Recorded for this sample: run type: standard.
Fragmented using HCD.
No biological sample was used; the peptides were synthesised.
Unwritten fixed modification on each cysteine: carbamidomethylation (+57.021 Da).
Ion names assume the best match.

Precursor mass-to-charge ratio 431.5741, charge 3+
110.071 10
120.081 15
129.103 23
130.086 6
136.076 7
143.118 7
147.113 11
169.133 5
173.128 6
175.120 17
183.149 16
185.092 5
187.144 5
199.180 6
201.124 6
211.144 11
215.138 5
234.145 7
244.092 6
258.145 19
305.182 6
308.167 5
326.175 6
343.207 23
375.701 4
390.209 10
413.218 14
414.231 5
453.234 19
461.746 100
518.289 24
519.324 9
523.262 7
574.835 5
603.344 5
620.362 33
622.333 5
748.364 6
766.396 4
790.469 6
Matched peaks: 175.120 is y1 +R; 413.218 is y8^2; 461.746 is y9^2 +P; 518.289 is y10^2 +I; 574.835 is y11^2 +L; 603.344 is y12^2 +G; 258.145 is b3 +SGL; 453.234 is y9-NH3^2; 183.149 is internal IP-CO; 211.144 is internal IP
Sequences that fit:
* SGLIPPREGPGGR	secure, 99%
Calculated monoisotopic mass: 1291.6997 Da
Precursor error: +0.6 ppm
Explained intensity: 47%
Backbone bonds with an ion: 6 of 12
Measured neutral mass: 1291.700 Da
Residues whose order the peaks leave open: P6-G12